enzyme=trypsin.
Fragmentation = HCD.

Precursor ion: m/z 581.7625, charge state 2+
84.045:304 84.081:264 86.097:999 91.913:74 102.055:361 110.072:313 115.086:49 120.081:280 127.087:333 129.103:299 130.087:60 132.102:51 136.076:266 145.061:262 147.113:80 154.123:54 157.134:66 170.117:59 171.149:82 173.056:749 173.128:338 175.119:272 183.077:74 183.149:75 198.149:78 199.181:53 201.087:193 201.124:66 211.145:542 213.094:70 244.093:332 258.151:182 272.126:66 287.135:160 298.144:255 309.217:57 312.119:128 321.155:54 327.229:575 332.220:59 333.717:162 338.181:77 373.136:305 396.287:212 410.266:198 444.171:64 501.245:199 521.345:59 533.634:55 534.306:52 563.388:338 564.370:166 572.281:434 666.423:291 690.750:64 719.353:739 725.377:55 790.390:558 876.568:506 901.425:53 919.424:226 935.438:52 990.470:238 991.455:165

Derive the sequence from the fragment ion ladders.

Neutral precursor mass: 1161.510 Da, from m/z 581.7625 at charge 2+.

In the y series, reading runs from the C-terminus and begins at water plus a proton (19.018):
y1 175.119: +156.101 = R
y2 338.181: +163.062 = Y
y3 501.245: +163.064 = Y
y4 572.281: +71.036 = A
y5 719.353: +147.072 = F
y6 790.390: +71.037 = A
y7 919.424: +129.034 = E
y8 990.470: +71.046 = A
End of the y ladder to MH+: 172.05 = a gap that may be D + G (this step gives no order)

With a proton (1.007) as the starting point, the b ladder from the N-terminus reads:
b(n) 173.056: +172.049 = a gap that may be D + G (this step gives no order)
b(n) 244.093: +71.037 = A
b(n) 373.136: +129.043 = E
b(n) 444.171: +71.035 = A

Partial sequence: (172.049 Da)AEAFAYYR.

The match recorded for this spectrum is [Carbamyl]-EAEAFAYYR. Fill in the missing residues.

172.049 = [Carbamyl]-E (calculated 172.048)
The whole peptide comes to 1161.509 Da, against 1161.510 measured.

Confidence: 0.99
Peak identities:
y1	175.119
y2	338.181
y3	501.245
y4	572.281
y5	719.353
y6	790.390
y7	919.424
y8	990.470
b1	173.056
b2	244.093
b3	373.136
b4	444.171
y2-NH3	321.155
y7-H2O	901.425
a1	145.061
internal AEA	272.126
Imm-E-H2O	84.045
Imm-E	102.055
Imm-F	120.081
Imm-Y	136.076